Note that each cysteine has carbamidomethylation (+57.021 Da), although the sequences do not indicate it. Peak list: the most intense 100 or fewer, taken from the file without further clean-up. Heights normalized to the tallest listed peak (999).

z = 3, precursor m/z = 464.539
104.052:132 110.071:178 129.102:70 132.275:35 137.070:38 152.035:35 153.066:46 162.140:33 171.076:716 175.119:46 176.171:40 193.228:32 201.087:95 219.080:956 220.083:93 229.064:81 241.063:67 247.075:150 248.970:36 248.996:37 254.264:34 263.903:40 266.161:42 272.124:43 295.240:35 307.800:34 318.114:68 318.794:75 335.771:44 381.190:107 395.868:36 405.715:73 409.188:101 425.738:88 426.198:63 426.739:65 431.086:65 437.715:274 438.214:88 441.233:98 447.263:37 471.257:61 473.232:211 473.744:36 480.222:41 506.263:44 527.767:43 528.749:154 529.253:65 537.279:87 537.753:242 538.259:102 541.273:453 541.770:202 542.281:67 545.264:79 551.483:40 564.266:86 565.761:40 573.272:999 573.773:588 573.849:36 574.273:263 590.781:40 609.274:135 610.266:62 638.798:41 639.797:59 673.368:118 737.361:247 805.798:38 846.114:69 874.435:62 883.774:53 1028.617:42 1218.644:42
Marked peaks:
* 573.27 = y10²⁺
* 219.08 = a2
* 573.77 = y10²⁺ M+1
* 541.27 = y10-CH4SO²⁺
* 437.72 = y7²⁺
* 574.27 = y10²⁺ M+2
* 737.36 = y6
* 537.75 = y9²⁺
* 473.23 = y8²⁺
* 541.77 = y10-CH4SO²⁺ M+1
* 110.07 = immonium H
* 528.75 = y9-H2O²⁺
* 247.08 = b2
* 609.27 = y5
* 104.05 = immonium M
* 673.37 = y6-CH4SO
* 538.26 = y9²⁺ M+1
* 409.19 = y3
* 441.23 = y8-CH4SO²⁺
* 201.09 = int AE
* 220.08 = a2 M+1
* 438.21 = y7²⁺ M+1
* 564.27 = y10-H2O²⁺
* 229.06 = b2-H2O
* 405.72 = y7-CH4SO²⁺
* 318.11 = b3
* 529.25 = y9-H2O²⁺ M+1
* 426.20 = y11³⁺
* 874.44 = y7
* 175.12 = y1
* 272.12 = int AEA
* 266.16 = int HK
* 480.22 = y4
* 638.80 = y11²⁺
Call: DMAEAHKEAM(+15.99)SR (confidence 99%)
Modified residues: oxidation on M10; Matched intensity: 70%; Source protein: 26S proteasome non-ATPase regulatory subunit 9 (PSMD9, O00233); Measured neutral mass: 1390.595 Da

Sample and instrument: The specimen is from Homo sapiens. Digested with trypsin. Fragmentation: HCD.